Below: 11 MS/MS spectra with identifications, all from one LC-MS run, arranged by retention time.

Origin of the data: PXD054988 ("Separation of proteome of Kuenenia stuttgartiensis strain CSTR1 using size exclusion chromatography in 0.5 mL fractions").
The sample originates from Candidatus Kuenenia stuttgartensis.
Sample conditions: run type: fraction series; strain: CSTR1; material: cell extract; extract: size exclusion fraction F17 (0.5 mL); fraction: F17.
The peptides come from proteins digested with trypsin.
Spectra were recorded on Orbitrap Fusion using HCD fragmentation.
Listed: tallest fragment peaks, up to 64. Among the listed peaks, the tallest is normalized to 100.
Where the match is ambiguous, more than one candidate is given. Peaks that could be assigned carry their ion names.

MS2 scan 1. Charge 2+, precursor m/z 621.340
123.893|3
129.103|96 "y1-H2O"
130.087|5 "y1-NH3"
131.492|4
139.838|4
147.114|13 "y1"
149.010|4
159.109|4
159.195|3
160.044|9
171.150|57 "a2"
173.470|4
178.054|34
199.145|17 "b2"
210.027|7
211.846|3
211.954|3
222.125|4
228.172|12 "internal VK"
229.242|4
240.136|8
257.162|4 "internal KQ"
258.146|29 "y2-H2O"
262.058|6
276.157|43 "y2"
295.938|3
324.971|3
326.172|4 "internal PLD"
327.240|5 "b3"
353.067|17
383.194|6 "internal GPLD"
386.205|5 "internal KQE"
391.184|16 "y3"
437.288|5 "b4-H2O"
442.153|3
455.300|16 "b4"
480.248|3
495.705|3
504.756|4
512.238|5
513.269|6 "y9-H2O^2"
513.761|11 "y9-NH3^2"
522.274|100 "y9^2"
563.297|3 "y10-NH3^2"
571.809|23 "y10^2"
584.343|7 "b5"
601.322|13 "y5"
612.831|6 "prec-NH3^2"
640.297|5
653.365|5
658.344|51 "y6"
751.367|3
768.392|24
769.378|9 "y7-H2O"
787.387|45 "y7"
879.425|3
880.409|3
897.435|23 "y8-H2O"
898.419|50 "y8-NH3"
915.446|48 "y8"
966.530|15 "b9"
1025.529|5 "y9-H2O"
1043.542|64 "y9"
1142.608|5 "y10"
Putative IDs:
1. VVKQEGPLDEK, confident, 99%
Theoretical neutral mass: 1240.6663 Da
Intensity explained: 81%
Bond coverage: 9 of 10
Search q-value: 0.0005
From protein: Carboxymuconolactone decarboxylase-like domain-containing protein (KsCSTR_20850, Q1Q2W3)
Location: 30-40
Protein's organism: Kuenenia stuttgartiensis
Precursor neutral mass: 1240.665 Da
Order taken from the database: P7-L8

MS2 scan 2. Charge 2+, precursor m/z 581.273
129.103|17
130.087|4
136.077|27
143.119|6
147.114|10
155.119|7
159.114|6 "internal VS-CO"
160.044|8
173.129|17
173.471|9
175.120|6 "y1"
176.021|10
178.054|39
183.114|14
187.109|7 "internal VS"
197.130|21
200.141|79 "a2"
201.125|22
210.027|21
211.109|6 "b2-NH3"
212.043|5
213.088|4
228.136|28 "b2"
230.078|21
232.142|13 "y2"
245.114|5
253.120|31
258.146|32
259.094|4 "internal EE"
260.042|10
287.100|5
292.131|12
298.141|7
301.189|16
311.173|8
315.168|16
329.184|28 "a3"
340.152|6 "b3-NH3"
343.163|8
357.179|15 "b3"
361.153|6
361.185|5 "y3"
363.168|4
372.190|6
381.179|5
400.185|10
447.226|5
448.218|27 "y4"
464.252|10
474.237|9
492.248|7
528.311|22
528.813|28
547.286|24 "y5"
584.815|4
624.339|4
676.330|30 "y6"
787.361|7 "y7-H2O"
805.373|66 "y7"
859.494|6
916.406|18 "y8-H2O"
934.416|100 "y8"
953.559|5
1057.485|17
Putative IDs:
1. NLEEEVSEGR, confident, 99%
Theoretical neutral mass: 1160.5309 Da
Intensity explained: 46%
Bond coverage: 8 of 9
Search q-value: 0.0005
From protein: Strongly similar to sigma 54 response regulatory protein (zraR, Q1PYI3)
Location: 287-296
Protein's organism: Kuenenia stuttgartiensis
Precursor neutral mass: 1160.531 Da
Order taken from the database: N1-L2

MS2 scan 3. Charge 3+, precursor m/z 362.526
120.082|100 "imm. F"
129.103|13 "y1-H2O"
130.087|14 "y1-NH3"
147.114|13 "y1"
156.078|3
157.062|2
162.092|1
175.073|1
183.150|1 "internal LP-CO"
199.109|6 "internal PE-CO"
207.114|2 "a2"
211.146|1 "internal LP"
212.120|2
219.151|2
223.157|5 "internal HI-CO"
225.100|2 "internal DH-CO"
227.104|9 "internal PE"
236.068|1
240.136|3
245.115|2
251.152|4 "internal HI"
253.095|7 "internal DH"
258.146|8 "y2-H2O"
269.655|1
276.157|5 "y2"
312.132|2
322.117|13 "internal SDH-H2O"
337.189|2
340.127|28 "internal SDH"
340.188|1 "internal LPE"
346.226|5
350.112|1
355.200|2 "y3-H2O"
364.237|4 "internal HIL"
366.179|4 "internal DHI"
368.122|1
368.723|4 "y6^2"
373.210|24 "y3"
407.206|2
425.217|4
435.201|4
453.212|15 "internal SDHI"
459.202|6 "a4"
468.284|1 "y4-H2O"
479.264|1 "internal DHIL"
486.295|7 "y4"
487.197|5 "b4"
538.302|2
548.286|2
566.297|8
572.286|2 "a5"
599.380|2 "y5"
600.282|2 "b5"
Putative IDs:
1. FSDHILPEK, confident, 99%
Theoretical neutral mass: 1084.5553 Da
Intensity explained: 86%
Bond coverage: 6 of 8
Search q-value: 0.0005
From protein: Putative ribokinase RbsK (rbsK, Q1PYW4)
Location: 21-29
Protein's organism: Kuenenia stuttgartiensis
Precursor neutral mass: 1084.556 Da
Order taken from the database: F1-D3

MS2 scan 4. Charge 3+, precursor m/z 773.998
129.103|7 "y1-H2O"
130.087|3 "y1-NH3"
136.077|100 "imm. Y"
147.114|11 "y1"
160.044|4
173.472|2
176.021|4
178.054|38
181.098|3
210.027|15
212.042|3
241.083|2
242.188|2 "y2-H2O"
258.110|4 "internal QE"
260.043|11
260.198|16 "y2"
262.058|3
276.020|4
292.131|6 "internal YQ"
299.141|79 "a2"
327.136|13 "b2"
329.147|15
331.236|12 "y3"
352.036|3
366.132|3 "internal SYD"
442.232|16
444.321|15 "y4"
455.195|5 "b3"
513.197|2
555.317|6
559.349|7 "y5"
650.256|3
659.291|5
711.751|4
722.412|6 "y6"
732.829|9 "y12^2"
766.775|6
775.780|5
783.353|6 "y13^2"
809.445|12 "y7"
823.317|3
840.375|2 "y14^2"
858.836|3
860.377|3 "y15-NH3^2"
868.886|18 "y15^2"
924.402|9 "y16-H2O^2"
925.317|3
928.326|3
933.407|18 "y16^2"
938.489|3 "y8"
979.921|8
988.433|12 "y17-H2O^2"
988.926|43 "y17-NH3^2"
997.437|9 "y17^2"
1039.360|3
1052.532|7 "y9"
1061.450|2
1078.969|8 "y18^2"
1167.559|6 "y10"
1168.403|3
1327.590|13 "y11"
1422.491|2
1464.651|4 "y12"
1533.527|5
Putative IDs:
1. YYQEGNTHC(cam)DNESYDLALK, confident, 99%
Theoretical neutral mass: 2318.9750 Da
Intensity explained: 71%
Bond coverage: 18 of 18
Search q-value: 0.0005
Precursor neutral mass: 2318.972 Da
Order taken from the database: none

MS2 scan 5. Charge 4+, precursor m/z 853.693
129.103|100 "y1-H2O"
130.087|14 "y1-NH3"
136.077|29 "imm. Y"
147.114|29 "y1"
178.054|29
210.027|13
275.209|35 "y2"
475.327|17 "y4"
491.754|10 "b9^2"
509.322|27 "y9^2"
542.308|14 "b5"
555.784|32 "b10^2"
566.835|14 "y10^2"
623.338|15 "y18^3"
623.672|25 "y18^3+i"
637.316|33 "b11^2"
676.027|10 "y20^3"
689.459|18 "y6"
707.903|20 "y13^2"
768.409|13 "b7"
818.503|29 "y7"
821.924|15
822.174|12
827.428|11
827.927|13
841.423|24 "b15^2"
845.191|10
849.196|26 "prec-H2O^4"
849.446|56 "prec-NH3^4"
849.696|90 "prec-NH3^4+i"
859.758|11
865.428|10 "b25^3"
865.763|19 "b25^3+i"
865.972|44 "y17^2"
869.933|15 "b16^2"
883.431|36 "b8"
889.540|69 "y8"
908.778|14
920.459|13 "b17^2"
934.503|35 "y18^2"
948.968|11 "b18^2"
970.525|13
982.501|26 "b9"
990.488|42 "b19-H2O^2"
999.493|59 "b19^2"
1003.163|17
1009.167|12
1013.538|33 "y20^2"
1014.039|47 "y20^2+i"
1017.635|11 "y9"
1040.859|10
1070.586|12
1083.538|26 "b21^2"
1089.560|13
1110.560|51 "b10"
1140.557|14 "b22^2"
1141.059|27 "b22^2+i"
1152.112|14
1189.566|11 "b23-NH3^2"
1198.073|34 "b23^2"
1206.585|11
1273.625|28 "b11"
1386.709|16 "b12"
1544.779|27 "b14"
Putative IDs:
1. SANLRPEDVQYISAHGTGTPANDKAETISIKK, confident, 99%
Theoretical neutral mass: 3410.7430 Da
Intensity explained: 86%
Bond coverage: 22 of 31
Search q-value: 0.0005
From protein: 3-oxoacyl-[acyl-carrier-protein] synthase 2 (fabF, Q1Q2X4)
Location: 282-313
Protein's organism: Kuenenia stuttgartiensis
Precursor neutral mass: 3410.743 Da
Order taken from the database: S1-R5, P6-E7, S13-A14, P20-A21, T27-I28, S29-I30

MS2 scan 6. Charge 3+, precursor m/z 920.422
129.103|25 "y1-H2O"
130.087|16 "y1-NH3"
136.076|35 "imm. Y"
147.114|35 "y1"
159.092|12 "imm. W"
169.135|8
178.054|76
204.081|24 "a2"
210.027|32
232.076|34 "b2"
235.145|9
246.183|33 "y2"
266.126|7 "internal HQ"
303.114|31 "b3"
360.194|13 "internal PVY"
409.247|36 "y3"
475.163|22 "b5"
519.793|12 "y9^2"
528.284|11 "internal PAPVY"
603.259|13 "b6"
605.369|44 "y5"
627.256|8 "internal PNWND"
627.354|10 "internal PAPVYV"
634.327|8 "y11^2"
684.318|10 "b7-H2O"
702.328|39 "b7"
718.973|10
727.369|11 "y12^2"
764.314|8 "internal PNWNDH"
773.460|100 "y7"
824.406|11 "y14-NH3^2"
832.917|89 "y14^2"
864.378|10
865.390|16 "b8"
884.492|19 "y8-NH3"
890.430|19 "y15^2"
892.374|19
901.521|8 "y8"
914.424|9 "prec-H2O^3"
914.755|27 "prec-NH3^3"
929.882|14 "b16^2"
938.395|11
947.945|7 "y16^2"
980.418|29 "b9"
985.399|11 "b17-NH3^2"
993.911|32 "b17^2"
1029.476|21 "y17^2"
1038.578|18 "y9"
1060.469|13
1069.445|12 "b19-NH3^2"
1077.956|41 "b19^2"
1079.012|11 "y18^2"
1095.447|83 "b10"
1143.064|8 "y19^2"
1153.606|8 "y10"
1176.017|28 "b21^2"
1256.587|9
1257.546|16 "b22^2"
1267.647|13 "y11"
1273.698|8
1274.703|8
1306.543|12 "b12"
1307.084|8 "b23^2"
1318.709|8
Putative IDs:
1. C(cam)AAGDKVYDDPNWNDHQPAPVYVK, confident, 99%
Theoretical neutral mass: 2758.2446 Da
Intensity explained: 84%
Bond coverage: 18 of 23
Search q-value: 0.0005
From protein: Hydrazine synthase subunit alpha (kuste2861, Q1Q0T2)
Location: 395-418
Protein's organism: Kuenenia stuttgartiensis
Precursor neutral mass: 2758.244 Da
Order taken from the database: C1-A2, G4-D5, P11-N12, P18-A19, P20-V21

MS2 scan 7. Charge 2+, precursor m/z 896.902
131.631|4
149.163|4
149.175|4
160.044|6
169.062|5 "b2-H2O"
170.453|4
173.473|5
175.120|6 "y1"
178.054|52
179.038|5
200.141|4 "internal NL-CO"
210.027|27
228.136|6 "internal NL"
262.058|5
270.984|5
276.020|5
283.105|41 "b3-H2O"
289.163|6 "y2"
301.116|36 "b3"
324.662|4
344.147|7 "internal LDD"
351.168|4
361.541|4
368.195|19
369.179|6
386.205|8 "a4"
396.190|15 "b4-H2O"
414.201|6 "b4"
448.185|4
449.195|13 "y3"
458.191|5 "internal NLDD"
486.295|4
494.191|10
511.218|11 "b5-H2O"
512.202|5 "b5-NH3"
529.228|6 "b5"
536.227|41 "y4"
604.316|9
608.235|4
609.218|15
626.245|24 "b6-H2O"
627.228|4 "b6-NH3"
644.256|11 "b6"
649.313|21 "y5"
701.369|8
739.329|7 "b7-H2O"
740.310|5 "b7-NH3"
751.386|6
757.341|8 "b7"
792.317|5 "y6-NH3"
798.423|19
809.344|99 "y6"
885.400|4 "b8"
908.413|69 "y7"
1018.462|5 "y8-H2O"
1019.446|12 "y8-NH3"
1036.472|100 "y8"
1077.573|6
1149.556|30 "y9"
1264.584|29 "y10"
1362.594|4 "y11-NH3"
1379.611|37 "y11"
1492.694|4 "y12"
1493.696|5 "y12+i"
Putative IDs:
1. EGNLDDIQVC(cam)LSC(cam)NR, confident, 99%
Theoretical neutral mass: 1791.7880 Da
Intensity explained: 74%
Bond coverage: 12 of 14
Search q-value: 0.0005
Precursor neutral mass: 1791.789 Da
Order taken from the database: E1-N3

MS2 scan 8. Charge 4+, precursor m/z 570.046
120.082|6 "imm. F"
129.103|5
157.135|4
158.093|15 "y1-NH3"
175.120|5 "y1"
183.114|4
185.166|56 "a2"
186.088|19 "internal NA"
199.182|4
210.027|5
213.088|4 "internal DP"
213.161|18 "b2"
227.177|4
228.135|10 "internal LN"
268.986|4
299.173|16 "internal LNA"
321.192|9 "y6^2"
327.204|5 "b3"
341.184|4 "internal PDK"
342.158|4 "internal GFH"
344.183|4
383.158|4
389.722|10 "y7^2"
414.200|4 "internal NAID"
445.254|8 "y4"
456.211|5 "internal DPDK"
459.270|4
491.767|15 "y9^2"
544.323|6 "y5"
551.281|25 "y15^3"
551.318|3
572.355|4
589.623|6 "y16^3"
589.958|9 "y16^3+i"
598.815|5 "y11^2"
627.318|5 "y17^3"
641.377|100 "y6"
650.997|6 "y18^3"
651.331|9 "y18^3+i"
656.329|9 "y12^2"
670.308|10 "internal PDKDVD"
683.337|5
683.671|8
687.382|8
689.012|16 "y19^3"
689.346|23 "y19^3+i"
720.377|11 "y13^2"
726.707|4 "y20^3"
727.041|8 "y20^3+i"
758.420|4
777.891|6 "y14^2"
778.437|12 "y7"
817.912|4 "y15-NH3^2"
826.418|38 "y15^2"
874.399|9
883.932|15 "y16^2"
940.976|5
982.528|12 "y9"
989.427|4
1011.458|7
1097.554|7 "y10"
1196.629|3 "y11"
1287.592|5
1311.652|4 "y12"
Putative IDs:
1. VLNAIDPDKDVDGFHPVNVGR, confident, 99%
Theoretical neutral mass: 2276.1549 Da
Intensity explained: 85%
Bond coverage: 17 of 20
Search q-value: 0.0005
From protein: Bifunctional protein FolD (folD, Q1Q648)
Location: 110-130
Protein's organism: Kuenenia stuttgartiensis
Precursor neutral mass: 2276.155 Da
Order taken from the database: G13-F14, N18-G20

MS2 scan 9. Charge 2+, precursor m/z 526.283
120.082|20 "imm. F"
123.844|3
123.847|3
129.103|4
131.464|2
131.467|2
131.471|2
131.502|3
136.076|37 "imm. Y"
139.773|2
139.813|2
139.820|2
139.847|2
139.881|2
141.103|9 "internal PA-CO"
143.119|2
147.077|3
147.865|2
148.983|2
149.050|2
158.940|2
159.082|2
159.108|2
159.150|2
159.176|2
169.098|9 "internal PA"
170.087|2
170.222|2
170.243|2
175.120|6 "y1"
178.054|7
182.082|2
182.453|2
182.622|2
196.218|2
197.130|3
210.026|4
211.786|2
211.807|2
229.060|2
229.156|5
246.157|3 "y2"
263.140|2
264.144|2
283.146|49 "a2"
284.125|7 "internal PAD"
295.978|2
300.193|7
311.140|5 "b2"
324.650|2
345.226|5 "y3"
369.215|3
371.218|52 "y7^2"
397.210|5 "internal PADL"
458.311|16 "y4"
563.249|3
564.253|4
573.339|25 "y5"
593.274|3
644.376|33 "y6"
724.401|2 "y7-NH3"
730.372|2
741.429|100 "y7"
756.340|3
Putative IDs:
1. YFPADLVAR, confident, 99%
Theoretical neutral mass: 1050.5498 Da
Intensity explained: 75%
Bond coverage: 7 of 8
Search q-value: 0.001
From protein: Adenylosuccinate synthetase (purA, Q1PYE7)
Location: 357-365
Protein's organism: Kuenenia stuttgartiensis
Precursor neutral mass: 1050.551 Da
Order taken from the database: Y1-F2

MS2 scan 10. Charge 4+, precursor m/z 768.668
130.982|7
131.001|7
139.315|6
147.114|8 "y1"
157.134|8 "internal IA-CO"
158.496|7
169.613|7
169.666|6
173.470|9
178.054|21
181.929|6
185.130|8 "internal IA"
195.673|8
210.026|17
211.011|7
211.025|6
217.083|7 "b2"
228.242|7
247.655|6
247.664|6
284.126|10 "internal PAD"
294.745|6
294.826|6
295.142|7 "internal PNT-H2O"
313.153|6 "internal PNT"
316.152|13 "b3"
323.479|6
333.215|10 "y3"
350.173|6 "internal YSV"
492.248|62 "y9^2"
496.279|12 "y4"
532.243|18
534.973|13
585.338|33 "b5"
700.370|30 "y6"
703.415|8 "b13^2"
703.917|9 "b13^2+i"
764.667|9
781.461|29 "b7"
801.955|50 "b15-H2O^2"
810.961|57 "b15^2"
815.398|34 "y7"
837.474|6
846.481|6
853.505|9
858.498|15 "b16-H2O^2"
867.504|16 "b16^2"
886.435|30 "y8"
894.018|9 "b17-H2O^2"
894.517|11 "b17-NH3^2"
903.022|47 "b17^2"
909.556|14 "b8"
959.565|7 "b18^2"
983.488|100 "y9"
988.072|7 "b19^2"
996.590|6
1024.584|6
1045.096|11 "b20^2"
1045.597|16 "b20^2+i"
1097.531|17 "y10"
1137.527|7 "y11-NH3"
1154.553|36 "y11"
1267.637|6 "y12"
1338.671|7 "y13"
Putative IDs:
1. TDVIRPVKPNTIAQSIAIGNPADGFYSVK, confident, 99%
Theoretical neutral mass: 3070.6451 Da
Intensity explained: 78%
Bond coverage: 18 of 28
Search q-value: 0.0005
From protein: Threonine synthase (thrC, Q1PUL7)
Location: 292-320
Protein's organism: Kuenenia stuttgartiensis
Precursor neutral mass: 3070.643 Da
Order taken from the database: T1-D2, I4-R5, P6-V7, P9-A13, Q14-S15, G24-F25, S27-V28

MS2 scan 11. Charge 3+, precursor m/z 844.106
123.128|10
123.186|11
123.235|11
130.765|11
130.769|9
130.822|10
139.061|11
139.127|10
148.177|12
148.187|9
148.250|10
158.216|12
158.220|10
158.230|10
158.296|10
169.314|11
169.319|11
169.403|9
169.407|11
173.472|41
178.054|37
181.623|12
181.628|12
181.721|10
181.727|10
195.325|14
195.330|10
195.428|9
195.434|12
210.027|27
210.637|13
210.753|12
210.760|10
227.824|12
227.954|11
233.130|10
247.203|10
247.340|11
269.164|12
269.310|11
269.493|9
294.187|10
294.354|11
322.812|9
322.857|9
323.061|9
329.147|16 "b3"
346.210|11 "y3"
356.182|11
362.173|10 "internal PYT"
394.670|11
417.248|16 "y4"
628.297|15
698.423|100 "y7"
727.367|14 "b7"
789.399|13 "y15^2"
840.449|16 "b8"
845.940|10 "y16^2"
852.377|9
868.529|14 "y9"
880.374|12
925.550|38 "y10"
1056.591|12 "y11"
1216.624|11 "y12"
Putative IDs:
1. VNDVDAIILPYTC(cam)MGGIPALAAQK, fairly confident, 90%
Theoretical neutral mass: 2529.2971 Da
Intensity explained: 31%
Bond coverage: 11 of 23
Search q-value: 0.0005
From protein: DUF3326 domain-containing protein (KsCSTR_15680, Q1Q1N7)
Location: 263-286
Protein's organism: Kuenenia stuttgartiensis
Precursor neutral mass: 2529.296 Da
Order taken from the database: V1-D3, V4-I7, P10-T12, G16-I17, P18-L20, A22-K24